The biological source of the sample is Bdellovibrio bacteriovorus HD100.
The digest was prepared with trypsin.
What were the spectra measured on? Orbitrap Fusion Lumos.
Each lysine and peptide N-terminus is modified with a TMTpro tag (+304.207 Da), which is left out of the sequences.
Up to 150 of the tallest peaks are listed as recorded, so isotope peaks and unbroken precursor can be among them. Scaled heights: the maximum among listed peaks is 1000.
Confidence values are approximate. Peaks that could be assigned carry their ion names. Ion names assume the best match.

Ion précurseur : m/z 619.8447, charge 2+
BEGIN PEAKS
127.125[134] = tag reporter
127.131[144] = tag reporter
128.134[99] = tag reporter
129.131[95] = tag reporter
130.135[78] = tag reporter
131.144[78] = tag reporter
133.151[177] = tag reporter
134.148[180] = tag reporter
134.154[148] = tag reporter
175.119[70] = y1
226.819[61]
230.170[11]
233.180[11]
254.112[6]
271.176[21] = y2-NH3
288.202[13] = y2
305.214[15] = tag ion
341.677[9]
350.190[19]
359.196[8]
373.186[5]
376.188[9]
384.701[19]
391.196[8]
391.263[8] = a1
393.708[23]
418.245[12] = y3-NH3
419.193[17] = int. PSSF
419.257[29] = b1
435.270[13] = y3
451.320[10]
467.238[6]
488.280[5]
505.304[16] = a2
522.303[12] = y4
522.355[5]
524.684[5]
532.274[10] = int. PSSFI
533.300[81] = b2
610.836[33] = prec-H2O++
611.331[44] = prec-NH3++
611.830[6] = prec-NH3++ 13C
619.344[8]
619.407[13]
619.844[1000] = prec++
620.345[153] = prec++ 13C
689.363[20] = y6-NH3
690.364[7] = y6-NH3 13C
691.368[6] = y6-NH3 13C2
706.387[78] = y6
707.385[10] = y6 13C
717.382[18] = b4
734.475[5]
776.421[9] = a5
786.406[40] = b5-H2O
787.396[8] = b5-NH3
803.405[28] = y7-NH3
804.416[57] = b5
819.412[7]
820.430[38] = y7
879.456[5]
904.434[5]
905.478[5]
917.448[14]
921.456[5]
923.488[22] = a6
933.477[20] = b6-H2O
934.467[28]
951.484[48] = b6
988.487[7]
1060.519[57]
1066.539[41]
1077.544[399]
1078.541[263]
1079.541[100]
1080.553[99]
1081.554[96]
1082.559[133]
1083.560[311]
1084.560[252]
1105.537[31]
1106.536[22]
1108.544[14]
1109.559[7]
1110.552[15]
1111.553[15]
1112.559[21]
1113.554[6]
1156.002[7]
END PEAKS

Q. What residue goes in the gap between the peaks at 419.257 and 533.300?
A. Gap 114.043: asparagine (N), residue mass 114.043.

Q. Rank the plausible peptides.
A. NNPSSFIR (0.99)